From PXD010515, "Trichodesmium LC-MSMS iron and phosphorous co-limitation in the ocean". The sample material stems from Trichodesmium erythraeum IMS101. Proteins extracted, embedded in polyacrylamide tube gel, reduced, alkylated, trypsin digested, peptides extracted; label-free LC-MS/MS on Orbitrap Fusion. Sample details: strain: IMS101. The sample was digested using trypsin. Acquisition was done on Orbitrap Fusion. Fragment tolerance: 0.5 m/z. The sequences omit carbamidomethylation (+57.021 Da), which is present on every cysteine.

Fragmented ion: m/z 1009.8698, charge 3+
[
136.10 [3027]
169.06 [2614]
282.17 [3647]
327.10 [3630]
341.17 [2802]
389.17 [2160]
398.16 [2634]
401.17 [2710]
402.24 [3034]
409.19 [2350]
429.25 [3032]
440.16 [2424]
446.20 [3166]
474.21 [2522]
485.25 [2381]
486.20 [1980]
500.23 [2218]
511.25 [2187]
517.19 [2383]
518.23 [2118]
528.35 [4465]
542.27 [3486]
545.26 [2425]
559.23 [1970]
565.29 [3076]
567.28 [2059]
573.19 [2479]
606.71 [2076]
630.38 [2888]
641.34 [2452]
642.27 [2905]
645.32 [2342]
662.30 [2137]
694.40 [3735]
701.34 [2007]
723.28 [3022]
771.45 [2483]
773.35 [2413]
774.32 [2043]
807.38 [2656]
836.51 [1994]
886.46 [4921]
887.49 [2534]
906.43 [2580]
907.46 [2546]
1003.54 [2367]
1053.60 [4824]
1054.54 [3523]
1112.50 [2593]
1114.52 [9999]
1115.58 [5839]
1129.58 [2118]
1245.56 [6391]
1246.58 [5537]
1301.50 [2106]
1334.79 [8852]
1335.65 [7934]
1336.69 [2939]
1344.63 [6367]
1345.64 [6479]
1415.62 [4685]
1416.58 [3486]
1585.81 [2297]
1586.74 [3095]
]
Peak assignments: 402.24 -> y4; 565.29 -> y5 +Y; 694.40 -> y6 +E; 807.38 -> y7 +I; 906.43 -> y8 +V; 1053.60 -> y9 +F; 1334.79 -> y12 +PAI; 573.19 -> b5; 773.35 -> b7 +SL; 886.46 -> b8 +I; 1129.58 -> b10 +DQ; 642.27 -> b6-H2O; 1112.50 -> b10-NH3; 545.26 -> a5; 136.10 -> imm. Y; 887.49 -> b8 M+1; 1054.54 -> y9 M+1; 1335.65 -> y12 M+1
Possible peptides: {"KEEVSSLIDQTAYTQPAIFVIEYALAK": "confident"}
Elemental formula: C139H219N31O44
Precursor error: +0.8 ppm
Bond coverage: 11 of 26
Taxon: Trichodesmium erythraeum
Residues the ladder does not order: K1-S5, S6-L7, D9-Q10, T11-Q15, P16-I18, A24-K27